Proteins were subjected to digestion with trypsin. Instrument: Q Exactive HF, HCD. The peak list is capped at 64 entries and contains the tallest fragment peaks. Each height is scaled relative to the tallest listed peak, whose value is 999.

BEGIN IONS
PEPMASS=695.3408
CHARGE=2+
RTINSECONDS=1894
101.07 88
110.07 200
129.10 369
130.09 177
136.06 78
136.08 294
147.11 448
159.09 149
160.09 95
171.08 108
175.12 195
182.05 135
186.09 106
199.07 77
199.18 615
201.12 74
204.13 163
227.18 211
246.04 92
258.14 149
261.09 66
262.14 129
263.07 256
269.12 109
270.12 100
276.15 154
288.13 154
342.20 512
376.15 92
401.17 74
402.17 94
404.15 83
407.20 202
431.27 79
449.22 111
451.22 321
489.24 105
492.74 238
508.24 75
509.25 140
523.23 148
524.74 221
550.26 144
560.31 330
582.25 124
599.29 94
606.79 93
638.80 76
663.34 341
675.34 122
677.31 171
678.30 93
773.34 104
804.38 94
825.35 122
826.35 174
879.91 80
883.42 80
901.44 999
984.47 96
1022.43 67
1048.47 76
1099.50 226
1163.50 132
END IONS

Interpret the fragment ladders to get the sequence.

Precursor m/z 695.3408 at 2+ works out to 1388.667 Da neutral mass.

We read the y series from the C-terminus, starting from water plus a proton (19.018):
y1 147.11: +128.09 = K
y3 431.27: +284.16 = a gap that fits Q + R (order open)
y4 560.31: +129.04 = E
y5 675.34: +115.03 = D
y6 804.38: +129.04 = E
y7 901.44: +97.06 = P
y8 1048.47: +147.03 = M(+15.99)
y9 1163.50: +115.03 = D
Final y -> MH+: 226.17 = perhaps L/I + L/I

b ladder (N-terminus first), start = proton (1.007):
b2 227.18: +226.17 = perhaps L/I + L/I
b3 342.20: +115.02 = D
b4 489.24: +147.04 = M(+15.99)

These steps get as far as (226.17 Da)DM[Oxidation]PEDE(284.16 Da)K, leaving the gaps open.

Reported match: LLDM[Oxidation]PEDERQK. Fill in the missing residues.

226.17: LL, 226.168 by calculation
284.16: RQ, 284.160 by calculation
Its calculated mass is 1388.661 Da, and the precursor gives 1388.667.

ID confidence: firm, 99%
Annotation: 101.07 is imm Q; 129.10 is y1-H2O; 130.09 is y1-NH3; 147.11 is y1; 199.18 is a2; 227.18 is b2; 258.14 is y2-NH3; 263.07 is DM[Oxidation] internal; 342.20 is b3; 376.15 is LDM[Oxidation] internal; 431.27 is y3; 451.22 is y7^2+; 489.24 is b4; 492.74 is y8-CH4SO^2+; 524.74 is y8^2+; 550.26 is y9-CH4SO^2+; 560.31 is y4; 582.25 is y9^2+; 606.79 is y10-CH4SO^2+; 638.80 is y10^2+; 663.34 is prec-CH4SO^2+; 675.34 is y5; 804.38 is y6; 883.42 is y7-H2O; 901.44 is y7; 984.47 is y8-CH4SO; 1048.47 is y8; 1099.50 is y9-CH4SO; 1163.50 is y9